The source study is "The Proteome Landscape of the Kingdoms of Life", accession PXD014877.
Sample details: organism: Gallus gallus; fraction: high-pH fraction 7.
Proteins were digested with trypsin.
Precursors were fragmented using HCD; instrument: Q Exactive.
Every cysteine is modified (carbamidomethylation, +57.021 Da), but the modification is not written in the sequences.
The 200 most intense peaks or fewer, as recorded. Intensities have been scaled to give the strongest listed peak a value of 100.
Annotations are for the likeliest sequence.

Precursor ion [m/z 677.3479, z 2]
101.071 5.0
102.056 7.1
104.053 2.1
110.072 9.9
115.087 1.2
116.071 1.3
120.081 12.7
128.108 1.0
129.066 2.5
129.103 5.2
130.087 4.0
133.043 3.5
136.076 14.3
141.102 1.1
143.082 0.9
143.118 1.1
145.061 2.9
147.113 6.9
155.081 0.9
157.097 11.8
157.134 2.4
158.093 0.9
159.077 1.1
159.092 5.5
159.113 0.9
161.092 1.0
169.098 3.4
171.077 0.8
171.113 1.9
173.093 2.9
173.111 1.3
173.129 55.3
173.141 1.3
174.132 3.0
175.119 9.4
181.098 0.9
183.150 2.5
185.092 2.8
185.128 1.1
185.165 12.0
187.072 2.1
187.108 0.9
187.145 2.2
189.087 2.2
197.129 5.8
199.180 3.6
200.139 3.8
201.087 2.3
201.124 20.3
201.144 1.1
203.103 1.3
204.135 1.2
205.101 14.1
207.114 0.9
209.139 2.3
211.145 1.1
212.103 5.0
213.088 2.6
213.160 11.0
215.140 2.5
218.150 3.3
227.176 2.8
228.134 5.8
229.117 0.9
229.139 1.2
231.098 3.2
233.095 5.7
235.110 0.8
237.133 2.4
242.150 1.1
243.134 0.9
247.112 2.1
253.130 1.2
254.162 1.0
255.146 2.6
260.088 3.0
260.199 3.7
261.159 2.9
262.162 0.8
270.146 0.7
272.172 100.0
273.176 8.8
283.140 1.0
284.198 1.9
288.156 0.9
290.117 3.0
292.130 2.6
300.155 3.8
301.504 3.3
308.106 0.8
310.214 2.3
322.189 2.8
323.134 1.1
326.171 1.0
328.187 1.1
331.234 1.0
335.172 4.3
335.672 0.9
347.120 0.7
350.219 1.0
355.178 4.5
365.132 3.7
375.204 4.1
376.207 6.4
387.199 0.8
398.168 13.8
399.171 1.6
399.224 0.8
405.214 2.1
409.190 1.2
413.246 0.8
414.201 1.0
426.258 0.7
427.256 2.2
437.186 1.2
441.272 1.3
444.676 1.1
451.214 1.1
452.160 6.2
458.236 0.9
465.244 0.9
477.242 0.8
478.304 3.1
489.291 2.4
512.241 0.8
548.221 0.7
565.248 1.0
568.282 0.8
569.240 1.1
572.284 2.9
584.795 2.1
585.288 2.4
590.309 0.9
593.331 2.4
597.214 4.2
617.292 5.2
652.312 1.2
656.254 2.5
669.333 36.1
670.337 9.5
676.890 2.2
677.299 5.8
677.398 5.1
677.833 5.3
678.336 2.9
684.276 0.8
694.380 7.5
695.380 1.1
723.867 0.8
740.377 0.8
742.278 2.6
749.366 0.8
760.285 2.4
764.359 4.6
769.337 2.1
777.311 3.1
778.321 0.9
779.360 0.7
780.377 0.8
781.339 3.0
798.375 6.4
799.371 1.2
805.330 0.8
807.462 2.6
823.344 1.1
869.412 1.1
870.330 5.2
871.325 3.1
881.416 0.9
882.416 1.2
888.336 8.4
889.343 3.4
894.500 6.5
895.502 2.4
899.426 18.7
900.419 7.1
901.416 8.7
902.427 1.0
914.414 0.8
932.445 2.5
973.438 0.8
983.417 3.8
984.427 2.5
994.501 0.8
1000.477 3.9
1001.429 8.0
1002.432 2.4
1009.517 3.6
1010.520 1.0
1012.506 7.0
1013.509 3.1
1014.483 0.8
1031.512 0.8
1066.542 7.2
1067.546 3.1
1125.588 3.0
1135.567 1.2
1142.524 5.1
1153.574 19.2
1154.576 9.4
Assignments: y1 at 147.11; y2 at 218.15; y3 at 331.23; y4 at 478.30; y5 at 593.33; y6 at 694.38; y7 at 807.46; y8 at 894.50; y9 at 1009.52; y10 at 1066.54; y11 at 1153.57; b2 at 201.12; b3 at 288.16; y1-H2O at 129.10; y1-NH3 at 130.09; y2-H2O at 200.14; y11-H2O at 1135.57; y11-H2O++ at 568.28; b3-H2O at 270.15; a2 at 173.13; internal-SGD at 260.09; internal-SGDS at 347.12; immonium F at 120.08; a2 M+1 at 174.13; y2-H2O M+1 at 201.14; y6 M+1 at 695.38; y8 M+1 at 895.50; y9 M+1 at 1010.52; y10 M+1 at 1067.55; y11 M+1 at 1154.58
ID: SLSGDSLTDFLAK
How sure: 99%
Competing matches: none
PTMs: none
Backbone bonds with an ion: 11 of 12
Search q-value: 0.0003
Species: Gallus gallus
Measured neutral mass: 1352.681 Da
Stretches of unproven order: S1-L2